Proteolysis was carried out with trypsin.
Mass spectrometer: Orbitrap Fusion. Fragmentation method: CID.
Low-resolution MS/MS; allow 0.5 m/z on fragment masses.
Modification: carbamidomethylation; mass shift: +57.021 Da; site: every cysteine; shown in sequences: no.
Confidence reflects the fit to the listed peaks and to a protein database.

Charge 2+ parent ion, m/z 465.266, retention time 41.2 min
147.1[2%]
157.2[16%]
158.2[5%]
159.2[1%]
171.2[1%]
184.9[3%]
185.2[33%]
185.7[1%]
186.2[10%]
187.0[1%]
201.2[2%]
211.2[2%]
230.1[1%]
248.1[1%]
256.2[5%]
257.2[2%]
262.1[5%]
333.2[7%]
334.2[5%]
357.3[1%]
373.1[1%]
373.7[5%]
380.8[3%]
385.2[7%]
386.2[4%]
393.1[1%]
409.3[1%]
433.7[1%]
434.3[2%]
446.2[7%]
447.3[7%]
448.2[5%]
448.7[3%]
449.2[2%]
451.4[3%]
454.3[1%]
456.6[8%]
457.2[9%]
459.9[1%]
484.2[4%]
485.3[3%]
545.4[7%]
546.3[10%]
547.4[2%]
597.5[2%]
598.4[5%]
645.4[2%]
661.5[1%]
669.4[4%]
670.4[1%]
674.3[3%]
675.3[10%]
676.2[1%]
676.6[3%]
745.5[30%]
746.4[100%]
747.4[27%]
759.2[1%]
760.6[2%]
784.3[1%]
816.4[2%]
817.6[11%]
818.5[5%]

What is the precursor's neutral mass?
928.517 Da, which is the difference m/z − 1.00728 multiplied by 2.

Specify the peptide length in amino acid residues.
9 amino acid residues.

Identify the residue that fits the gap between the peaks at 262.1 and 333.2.
The separation is 71.1, consistent with alanine (A) at residue mass 71.0.

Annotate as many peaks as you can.
a(2): 157.2
b(2): 185.2
b(3): 256.2
y(2): 262.1
y(3): 333.2
b(4): 385.2
y(4): 446.2
p-H2O++: 456.6
p-NH3++: 457.2
b(5): 484.2
y(5): 545.4
b(6): 597.5
y(7): 745.5

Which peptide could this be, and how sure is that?
LAAEVIADK (0.99)

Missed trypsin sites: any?
None were missed.

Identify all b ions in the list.
b2, b3, b4, b5 and b6.